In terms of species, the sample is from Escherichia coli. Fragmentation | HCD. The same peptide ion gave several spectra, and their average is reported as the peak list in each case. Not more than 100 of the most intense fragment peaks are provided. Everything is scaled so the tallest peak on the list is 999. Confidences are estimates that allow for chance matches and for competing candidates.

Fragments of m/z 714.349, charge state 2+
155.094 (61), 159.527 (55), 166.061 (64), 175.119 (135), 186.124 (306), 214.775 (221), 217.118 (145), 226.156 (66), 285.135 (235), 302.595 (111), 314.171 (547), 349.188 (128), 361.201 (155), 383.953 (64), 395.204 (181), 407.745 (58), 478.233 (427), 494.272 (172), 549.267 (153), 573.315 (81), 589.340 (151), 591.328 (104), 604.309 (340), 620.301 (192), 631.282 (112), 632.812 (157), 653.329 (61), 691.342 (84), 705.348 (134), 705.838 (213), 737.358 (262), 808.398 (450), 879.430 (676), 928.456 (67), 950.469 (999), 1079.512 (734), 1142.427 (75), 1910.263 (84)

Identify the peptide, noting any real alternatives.
YGKEAAANEVGYR (prob. 0.99)

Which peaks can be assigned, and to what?
y1 175.119, y3 395.204, y4 494.272, y6 737.358, y7 808.398, y8 879.430, y9 950.469, y10 1079.512, y11^2 604.309, y12^2 632.812, b3 349.188, b4 478.233, b5 549.267, b6 620.301, b7 691.342, precursor-H2O^2 705.348, precursor-NH3^2 705.838, int. GK 186.124

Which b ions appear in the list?
b3, b4, b5, b6 and b7.

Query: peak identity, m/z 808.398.
The ion y7 gives the peak at m/z 808.398; it corresponds to the last 7 residues (ANEVGYR), charge 1+.